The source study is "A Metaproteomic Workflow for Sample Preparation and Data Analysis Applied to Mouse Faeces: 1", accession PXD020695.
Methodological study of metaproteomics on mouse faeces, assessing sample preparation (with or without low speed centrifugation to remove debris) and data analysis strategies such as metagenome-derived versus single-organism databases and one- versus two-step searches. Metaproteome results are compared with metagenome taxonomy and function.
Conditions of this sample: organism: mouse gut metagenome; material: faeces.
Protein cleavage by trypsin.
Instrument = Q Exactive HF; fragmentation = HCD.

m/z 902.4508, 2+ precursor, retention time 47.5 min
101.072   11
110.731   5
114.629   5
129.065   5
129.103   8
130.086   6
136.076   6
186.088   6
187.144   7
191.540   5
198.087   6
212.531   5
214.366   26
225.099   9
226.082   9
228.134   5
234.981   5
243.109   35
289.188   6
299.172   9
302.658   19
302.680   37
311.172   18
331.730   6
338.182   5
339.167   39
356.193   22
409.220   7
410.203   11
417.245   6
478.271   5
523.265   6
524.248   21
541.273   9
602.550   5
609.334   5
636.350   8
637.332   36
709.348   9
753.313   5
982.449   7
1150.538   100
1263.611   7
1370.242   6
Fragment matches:
* 101.072 = a1
* 129.065 = internal AG
* 129.103 = y1-H2O
* 130.086 = y1-NH3
* 136.076 = Y immonium
* 186.088 = internal AN
* 225.099 = b2-H2O
* 226.082 = b2-NH3
* 228.134 = internal NI
* 243.109 = b2
* 289.188 = y3
* 299.172 = internal NIA
* 338.182 = b3-H2O
* 339.167 = b3-NH3
* 356.193 = b3
* 409.220 = b4-H2O
* 410.203 = b4-NH3
* 417.245 = y4
* 523.265 = b5-H2O
* 524.248 = b5-NH3
* 541.273 = b5
* 636.350 = b6-H2O
* 637.332 = b6-NH3
* 709.348 = y6
* 982.449 = y9
* 1150.538 = y11
* 1263.611 = y12
Suggested sequence: QNIANLPAGTDYEQAAK
Est. probability: 0.99
Share of listed intensity explained: 71%; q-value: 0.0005